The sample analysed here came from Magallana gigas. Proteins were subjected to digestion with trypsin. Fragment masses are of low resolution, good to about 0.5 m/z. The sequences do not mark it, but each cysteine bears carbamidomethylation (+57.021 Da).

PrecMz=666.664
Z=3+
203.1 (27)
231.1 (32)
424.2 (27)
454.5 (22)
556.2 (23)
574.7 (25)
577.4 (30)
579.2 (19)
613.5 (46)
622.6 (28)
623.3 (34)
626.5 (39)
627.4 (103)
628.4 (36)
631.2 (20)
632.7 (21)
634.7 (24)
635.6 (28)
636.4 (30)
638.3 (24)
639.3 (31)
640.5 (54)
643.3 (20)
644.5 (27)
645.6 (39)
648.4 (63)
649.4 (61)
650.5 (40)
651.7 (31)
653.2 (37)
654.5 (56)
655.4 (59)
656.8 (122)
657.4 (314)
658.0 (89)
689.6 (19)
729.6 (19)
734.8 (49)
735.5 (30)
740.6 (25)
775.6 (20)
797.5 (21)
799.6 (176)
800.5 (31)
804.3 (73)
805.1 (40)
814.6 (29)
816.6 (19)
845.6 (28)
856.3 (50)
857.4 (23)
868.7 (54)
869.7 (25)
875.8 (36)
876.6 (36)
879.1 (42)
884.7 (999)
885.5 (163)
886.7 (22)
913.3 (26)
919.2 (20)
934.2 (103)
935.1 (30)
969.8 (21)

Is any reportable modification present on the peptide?
Yes, the peptide has oxidation on M15.

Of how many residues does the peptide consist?
The peptide is 18 residues long.

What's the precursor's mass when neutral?
The calculation (m/z − 1.00728) × 3 returns 1996.970 Da.

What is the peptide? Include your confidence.
* MVGLEDTVLENGIPM(+15.99)HAR [almost certain, 99%]

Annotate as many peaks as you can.
797.5 [y7] | 577.4 [y10²⁺] | 884.7 [y16²⁺] | 934.2 [y17²⁺] | 231.1 [b2] | 203.1 [a2] | 799.6 [y14²⁺ or b15-H2O²⁺]

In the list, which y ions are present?
y7, y10, y16 and y17.

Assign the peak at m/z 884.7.
For m/z 884.7, the assignment is y16²⁺: the last 16 residues (GLEDTVLENGIPMHAR), charge 2+.

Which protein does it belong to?
Kynurenine 3-monooxygenase (KMO, K1Q2T3), residues 65 to 82.